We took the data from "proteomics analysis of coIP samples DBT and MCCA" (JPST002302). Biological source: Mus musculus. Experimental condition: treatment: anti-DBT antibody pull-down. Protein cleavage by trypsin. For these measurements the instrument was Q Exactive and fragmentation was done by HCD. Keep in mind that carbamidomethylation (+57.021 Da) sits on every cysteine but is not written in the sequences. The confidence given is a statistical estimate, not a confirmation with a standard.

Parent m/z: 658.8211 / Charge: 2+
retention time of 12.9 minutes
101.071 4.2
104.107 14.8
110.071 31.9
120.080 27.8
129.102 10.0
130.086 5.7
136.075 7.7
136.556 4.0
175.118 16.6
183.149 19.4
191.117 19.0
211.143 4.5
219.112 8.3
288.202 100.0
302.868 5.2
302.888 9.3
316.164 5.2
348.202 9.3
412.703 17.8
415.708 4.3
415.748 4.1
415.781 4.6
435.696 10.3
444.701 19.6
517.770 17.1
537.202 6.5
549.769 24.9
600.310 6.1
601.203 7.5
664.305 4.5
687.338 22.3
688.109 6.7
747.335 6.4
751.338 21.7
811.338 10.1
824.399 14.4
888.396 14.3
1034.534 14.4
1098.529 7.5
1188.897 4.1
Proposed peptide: FAPLHSM[+15.9949]NDLR (very strong, 99%)
Modified residues: oxidation on M7 | Formula: C57H89N17O17S | Theoretical neutral mass: 1315.6343 Da | Matched intensity: 79% | Bond coverage: 7 of 10 | Protein: Ubiquinone biosynthesis O-methyltransferase, mitochondrial (Coq3, Q8BMS4) | Organism: Mus musculus | Neutral mass: 1315.628 Da
Labelled peaks: immonium H 110.07, immonium F 120.08, y1+ 175.12, internal PL-CO 183.15, a2+ 191.12, internal PL 211.14, b2+ 219.11, y2+ 288.20, b3+ 316.16, internal PLH 348.20, y7-CH4SO++ 412.70, y7-H2O++ 435.70, y7++ 444.70, y9-CH4SO++ 517.77, y9++ 549.77, y5-CH4SO+ 600.31, y5+ 664.31, y6-CH4SO+ 687.34, y6+ 751.34, y7-CH4SO+ 824.40, y7+ 888.40, y9-CH4SO+ 1034.53, y9+ 1098.53